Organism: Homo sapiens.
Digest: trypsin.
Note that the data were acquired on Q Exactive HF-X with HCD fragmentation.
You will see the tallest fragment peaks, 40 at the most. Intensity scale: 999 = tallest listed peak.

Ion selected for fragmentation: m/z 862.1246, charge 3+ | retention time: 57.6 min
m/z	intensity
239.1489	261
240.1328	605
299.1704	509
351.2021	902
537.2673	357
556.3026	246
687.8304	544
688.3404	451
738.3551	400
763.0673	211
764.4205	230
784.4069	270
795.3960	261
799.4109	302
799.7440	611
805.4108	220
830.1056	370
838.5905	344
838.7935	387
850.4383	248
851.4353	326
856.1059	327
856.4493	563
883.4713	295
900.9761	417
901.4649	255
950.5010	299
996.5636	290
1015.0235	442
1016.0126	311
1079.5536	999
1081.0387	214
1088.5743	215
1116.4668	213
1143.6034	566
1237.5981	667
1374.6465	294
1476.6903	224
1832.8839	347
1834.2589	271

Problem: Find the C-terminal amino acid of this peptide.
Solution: Residue: lysine (K).

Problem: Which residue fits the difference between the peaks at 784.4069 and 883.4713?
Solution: Gap 99.0644: valine (V), residue mass 99.0684.

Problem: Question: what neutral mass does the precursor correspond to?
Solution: Evaluating 3 × (m/z − 1.00728) gives 2583.352 Da.

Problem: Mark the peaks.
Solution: b3 (299.17), y3 (351.20), y5 (537.27), b5 (556.30), y13^2+ (687.83), y14^2+ (738.36), y7 (764.42), b7 (784.41), b15-NH3^2+ (795.40), y16^2+ (851.44), parent-H2O^3+ (856.11), parent-NH3^3+ (856.45), b8 (883.47), y17^2+ (900.98), y18^2+ (950.50), b9 (996.56), y19^2+ (1015.02), b19-NH3^2+ (1016.01), y20^2+ (1079.55), y21^2+ (1143.60), y12 (1237.60), y13 (1374.65)

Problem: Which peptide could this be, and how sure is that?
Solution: GLQKEEVVLLTHGDSVDKVADGFK (secure)

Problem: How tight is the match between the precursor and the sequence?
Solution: The calculated value is m/z 862.1254, and the resulting error is -1.0 ppm.